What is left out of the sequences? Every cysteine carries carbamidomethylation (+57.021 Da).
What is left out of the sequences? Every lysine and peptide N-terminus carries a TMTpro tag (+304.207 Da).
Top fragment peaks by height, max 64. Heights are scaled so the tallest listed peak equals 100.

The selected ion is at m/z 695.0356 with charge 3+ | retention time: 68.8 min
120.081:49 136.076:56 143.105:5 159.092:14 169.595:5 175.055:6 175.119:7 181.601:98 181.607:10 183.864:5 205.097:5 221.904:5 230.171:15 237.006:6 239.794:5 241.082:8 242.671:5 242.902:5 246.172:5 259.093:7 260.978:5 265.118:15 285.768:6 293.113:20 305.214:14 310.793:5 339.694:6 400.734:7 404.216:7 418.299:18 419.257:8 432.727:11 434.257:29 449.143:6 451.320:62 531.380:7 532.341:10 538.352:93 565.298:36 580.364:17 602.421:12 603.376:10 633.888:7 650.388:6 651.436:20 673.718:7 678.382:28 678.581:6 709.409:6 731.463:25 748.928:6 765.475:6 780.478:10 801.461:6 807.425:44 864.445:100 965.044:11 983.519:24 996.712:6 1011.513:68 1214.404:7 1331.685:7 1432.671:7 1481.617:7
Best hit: EMLEGFYEEISK
Confidence: 99%
Close rivals: -
Chemical formula: C82[13C]14H149N15[15N]4O29S
Calculated monoisotopic mass: 2082.0840 Da
Backbone bonds with an ion: 10 of 11
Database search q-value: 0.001
Source protein: FH1/FH2 domain-containing protein 1 (Fhod1, Q6P9Q4)
Protein positions: 93-104
Organism: Mus musculus
Residues whose order the peaks leave open: Y7-E8
Peak labels: immonium F 120.081 | immonium Y 136.076 | GF internal 205.097 | EE-H2O internal 241.082 | EE internal 259.093 | YE-CO internal 265.118 | YE internal 293.113 | whole tag 305.214 | b1 434.257 | y1 451.320 | y2 538.352 | b2 565.298 | a3 650.388 | y3 651.436 | b3 678.382 | y4 780.478 | b4 807.425 | b5 864.445 | a6 983.519 | b6 1011.513 | b9 1432.671

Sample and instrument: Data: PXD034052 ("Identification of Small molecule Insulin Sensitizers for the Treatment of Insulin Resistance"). Sample organism: Mus musculus. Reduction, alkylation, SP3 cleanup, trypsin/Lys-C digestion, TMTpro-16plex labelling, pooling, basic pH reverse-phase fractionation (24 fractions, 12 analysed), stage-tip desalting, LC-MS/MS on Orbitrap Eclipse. The sample: multiplex: pooled TMTpro-16plex channels of mixed experimental conditions. Digestion protease: trypsin. Spectra were recorded on Orbitrap Eclipse using HCD fragmentation.